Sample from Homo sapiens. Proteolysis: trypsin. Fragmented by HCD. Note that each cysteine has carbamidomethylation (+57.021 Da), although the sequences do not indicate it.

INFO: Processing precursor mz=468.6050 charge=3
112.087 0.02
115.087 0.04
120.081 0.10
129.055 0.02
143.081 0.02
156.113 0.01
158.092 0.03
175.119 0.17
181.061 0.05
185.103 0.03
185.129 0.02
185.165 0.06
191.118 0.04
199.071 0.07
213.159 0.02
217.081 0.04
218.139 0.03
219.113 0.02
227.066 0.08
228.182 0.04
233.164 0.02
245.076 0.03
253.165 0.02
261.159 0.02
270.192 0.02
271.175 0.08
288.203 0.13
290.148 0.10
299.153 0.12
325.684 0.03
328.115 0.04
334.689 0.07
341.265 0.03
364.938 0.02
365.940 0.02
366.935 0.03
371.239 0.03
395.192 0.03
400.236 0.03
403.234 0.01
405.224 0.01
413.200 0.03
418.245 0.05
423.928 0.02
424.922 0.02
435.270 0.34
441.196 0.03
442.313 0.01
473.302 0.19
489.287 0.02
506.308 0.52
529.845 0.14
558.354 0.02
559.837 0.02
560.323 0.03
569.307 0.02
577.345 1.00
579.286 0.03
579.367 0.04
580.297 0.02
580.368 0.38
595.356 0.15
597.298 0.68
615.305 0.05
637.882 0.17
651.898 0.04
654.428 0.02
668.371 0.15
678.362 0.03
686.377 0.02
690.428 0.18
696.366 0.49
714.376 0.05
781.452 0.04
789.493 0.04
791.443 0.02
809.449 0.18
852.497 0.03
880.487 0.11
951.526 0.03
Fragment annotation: 112.087 = imm. R-NH3 | 115.087 = internal AA-CO | 120.081 = imm. F | 143.081 = internal AA | 158.092 = y1-NH3 | 175.119 = y1 | 185.129 = internal LA | 185.165 = internal VL-CO | 191.118 = internal AF-CO | 213.159 = internal VL | 217.081 = a2 | 218.139 = y3 2+ | 219.113 = internal AF | 227.066 = b2-H2O | 233.164 = internal FL-CO | 245.076 = b2 | 261.159 = internal FL | 270.192 = y2-H2O | 271.175 = y2-NH3 | 288.203 = y2 | 290.148 = internal AAF | 299.153 = b5-H2O 2+ | 328.115 = b3-H2O | 371.239 = internal TLR | 403.234 = internal LAAF | 418.245 = y3-NH3 | 435.270 = y3 | 441.196 = b4-H2O | 473.302 = y8 2+ | 506.308 = y4 | 529.845 = y9 2+ | 560.323 = y5-NH3 | 577.345 = y5 | 580.368 = y10 2+ | 597.298 = b5-H2O | 615.305 = b5 | 637.882 = y11 2+ | 690.428 = y6 | 696.366 = b6-H2O | 714.376 = b6 | 789.493 = y7 | 809.449 = b7-H2O | 880.487 = b8-H2O | 951.526 = b9-H2O
Plausible peptides:
#1 EDTLRVLAAFLR - confident
Mods: none
Molecular formula: C63H106N18O18
Calculated monoisotopic mass: 1402.7932 Da
Precursor mass error: -0.1 ppm
Bonds covered: 11 of 11
Source protein: Bcl-2-like protein 12 (BCL2L12, Q9HB09)
Position in protein: 11-22
Taxon: Homo sapiens